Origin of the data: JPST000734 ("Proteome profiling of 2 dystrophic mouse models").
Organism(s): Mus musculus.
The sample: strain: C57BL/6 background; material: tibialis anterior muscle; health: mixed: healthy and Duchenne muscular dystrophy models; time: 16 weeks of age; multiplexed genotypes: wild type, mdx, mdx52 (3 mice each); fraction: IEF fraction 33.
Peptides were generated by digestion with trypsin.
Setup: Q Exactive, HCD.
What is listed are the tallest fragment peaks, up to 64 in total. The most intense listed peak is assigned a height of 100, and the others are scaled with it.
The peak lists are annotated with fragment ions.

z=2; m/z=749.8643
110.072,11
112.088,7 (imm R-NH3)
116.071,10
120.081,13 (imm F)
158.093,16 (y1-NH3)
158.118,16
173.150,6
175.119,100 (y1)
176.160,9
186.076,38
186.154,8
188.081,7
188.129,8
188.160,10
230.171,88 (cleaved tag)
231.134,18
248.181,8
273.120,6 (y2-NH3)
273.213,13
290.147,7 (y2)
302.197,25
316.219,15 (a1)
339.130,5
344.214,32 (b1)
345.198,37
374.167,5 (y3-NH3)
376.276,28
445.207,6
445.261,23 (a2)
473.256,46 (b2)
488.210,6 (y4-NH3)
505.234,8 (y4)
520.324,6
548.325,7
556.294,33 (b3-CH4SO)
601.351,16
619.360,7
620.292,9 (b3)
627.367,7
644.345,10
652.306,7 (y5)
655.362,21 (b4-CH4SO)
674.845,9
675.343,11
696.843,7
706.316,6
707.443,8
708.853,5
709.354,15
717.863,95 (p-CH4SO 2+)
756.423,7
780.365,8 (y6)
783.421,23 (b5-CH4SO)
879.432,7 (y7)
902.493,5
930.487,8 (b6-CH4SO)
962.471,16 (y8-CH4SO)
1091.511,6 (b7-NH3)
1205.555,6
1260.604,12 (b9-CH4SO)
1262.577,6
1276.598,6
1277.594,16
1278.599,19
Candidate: (+229.16)-NEM(+15.99)VQFNTDR
Confidence in the match: almost certain, 99%
Other possibilities: none close
Elemental formula: C59[13C]4H100N17[15N]O22S
Share of listed intensity explained: 58%
Order taken from the database: N7-T8